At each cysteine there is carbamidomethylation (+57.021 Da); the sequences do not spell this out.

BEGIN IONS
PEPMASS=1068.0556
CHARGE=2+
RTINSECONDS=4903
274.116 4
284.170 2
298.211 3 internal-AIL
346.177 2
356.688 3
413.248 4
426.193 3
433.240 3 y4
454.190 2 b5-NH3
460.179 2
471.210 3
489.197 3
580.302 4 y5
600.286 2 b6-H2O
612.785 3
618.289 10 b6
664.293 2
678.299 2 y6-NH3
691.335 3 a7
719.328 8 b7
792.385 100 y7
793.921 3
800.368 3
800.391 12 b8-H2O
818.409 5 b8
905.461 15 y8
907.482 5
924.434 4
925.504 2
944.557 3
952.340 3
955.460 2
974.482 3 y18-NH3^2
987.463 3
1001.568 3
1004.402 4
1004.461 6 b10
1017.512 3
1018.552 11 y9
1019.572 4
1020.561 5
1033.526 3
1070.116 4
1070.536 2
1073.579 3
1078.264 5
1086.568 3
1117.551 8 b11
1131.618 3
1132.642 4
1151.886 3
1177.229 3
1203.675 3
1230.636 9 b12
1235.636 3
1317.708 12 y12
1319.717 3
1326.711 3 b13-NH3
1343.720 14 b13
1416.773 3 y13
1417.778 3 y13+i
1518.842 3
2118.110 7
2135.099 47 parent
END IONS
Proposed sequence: GINDAFTVDAILIPDFGQTK (0.90)
Chemical formula: C97H151N23O31 | Calculated monoisotopic mass: 2134.0946 Da | Bonds covered: 9 of 19 | Protein match: Carbohydrate family 9 binding domain-like (SAMN05444388_101140, A0A1M5FWE4) | Organism: Flavobacterium johnsoniae | Measured neutral mass: 2134.097 Da | Cleavage: one end was not made by the enzyme | Residues whose order the peaks leave open: G1-F6, D9-A10, P14-D15, G17-K20

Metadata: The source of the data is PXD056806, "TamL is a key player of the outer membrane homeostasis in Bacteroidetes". The origin of the sample is Flavobacterium johnsoniae. Conditions of this sample: medium: CYE medium. The proteins were cleaved with trypsin. Instrument for these spectra: timsTOF Pro.